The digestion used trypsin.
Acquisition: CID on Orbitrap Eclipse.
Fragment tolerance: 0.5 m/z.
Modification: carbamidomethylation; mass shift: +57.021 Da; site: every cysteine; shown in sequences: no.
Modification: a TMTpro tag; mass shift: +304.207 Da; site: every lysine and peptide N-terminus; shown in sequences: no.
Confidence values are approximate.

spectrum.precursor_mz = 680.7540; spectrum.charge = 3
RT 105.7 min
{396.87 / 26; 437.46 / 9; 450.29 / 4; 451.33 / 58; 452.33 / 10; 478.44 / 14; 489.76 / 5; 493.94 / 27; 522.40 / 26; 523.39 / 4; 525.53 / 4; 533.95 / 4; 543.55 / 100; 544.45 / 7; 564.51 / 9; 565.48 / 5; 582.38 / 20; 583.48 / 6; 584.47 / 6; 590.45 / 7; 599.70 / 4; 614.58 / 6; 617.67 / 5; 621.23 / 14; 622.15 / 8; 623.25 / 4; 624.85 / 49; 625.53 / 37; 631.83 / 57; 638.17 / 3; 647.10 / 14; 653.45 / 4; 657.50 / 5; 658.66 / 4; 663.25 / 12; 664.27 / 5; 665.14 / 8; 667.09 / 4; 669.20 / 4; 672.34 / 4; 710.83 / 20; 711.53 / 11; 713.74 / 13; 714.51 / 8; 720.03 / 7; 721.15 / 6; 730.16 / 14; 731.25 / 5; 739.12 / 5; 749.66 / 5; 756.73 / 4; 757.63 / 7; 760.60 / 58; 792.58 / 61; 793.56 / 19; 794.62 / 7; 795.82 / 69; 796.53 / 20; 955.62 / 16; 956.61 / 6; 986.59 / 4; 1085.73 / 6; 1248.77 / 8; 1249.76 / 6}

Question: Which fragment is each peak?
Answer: y1 (451.33), y2 (582.38), y4 (792.58), y4 2+ (396.87), y5 (955.62), y5 2+ (478.44), b6 2+ (437.46), b7 (986.59), b7 2+ (493.94), b8 (1085.73), b8 2+ (543.55), b9 (1248.77), b9 2+ (624.85), b11 2+ (730.16), b12 2+ (795.82), y2-H2O (564.51), y1 13C (452.33), y2 13C (583.48), y4 13C (793.56), y5 13C (956.61), b9 13C (1249.76)

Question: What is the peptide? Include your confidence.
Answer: VDLAVAIVYPLMK (0.99)

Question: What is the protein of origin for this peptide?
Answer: Tuftelin-interacting protein 11 (TFIP11, Q9UBB9), residues 421 to 433.

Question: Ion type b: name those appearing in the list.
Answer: b6, b7, b8, b9, b11 and b12.